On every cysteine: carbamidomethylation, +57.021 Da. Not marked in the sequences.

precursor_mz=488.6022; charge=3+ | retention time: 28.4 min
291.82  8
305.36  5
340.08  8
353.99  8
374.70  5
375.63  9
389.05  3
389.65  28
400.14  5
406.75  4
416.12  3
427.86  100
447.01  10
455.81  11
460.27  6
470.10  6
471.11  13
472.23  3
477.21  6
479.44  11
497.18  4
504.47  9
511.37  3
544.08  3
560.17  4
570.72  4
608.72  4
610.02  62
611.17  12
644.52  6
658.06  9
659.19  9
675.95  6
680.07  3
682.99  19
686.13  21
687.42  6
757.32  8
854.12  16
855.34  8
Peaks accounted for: 686.13 y6, 757.32 y7, 854.12 y8, 427.86 y8 2+, 477.21 y9 2+, 353.99 b6 2+, 389.65 b7 2+, 447.01 b8 2+, 504.47 b9 2+, 659.19 b12 2+, 610.02 b5 or b11 2+
Rank 1: LPHYVPADDPLVK
Certainty: secure
PTMs: none
Precursor error: +1.9 ppm
Share of listed intensity explained: 59%
Bonds covered: 7 of 12
Source protein: Succinyl-diaminopimelate desuccinylase (C8U37_109141, A0A2T5IKL9)
Location: 382-394
Taxon: Trichococcus patagoniensis
Neutral mass: 1462.785 Da

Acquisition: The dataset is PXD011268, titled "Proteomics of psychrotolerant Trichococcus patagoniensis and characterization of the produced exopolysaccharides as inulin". The sample material stems from Trichococcus patagoniensis. Recorded for this sample: strain: DSM 18806T; material: cells; treatment: growth at 30 °C; extract: French press lysate, in-gel tryptic digest; fraction: gel slice b. Protein cleavage by trypsin. MS2 spectra: CID, acquired on LTQ Orbitrap. The fragment scans are low resolution (about ±0.5 m/z).